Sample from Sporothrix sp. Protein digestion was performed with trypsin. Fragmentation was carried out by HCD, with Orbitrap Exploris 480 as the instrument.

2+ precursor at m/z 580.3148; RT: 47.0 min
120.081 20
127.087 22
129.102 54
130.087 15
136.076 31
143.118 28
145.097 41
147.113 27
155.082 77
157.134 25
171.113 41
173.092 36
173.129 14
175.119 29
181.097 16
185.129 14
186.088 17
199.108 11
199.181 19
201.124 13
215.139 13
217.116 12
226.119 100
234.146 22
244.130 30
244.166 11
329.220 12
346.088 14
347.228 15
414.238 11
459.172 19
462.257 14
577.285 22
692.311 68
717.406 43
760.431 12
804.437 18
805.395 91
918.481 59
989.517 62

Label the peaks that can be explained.
* 175.119 = y1 +R
* 717.406 = y6
* 804.437 = y7 +S
* 918.481 = y8 +N
* 989.517 = y9 +A
* 171.113 = b2 +VA
* 143.118 = a2
* 120.081 = imm F

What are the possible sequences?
{"VAANSPQGFLR": "99%"}

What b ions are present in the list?
b2.

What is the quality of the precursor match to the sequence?
From the calculated m/z, 580.3146, an error of +0.4 ppm follows.